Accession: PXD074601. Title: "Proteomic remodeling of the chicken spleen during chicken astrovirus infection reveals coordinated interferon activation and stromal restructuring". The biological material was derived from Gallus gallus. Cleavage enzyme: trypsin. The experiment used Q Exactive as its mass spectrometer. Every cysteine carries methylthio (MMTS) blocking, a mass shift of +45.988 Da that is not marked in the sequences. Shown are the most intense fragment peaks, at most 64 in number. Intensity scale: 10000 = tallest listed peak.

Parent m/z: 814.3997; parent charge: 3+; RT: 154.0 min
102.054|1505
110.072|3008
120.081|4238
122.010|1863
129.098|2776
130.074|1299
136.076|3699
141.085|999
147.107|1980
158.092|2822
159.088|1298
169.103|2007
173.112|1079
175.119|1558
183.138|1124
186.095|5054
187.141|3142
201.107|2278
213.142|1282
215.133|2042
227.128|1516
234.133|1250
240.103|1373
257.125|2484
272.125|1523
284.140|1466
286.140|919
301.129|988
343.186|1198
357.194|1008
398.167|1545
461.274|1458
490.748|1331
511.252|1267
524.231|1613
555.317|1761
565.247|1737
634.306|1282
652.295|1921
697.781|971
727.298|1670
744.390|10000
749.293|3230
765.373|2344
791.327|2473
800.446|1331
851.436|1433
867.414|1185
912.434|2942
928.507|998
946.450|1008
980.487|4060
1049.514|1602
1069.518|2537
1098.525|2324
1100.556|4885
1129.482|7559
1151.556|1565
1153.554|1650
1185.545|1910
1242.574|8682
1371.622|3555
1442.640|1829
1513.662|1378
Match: LALVHDMAECIVGDIAPADNISK (0.90)
Monoisotopic mass: 2440.1800 Da | Mass error: -1.1 ppm | Share of listed intensity explained: 37% | Bond coverage: 8 of 22 | Protein: 5'-deoxynucleotidase HDDC2 (HDDC2, A0A1L1RPZ3) | Protein positions: 66-88 | Observed mass: 2440.177 Da | Residues whose order the peaks leave open: L1-A8, G13-D14, I15-A16, P17-D19, N20-K23
Interpreted peaks: {"y4": 461.274, "y7": 744.390, "y9": 928.507, "y11": 1100.556, "b8": 851.436, "b9": 980.487, "b9(2+)": 490.748, "b10": 1129.482, "b10(2+)": 565.247, "b11": 1242.574, "b14": 1513.662, "internal VGD": 272.125, "internal GDI": 286.140, "internal PADN": 398.167, "internal PADNI": 511.252, "Imm-E": 102.054, "Imm-H": 110.072}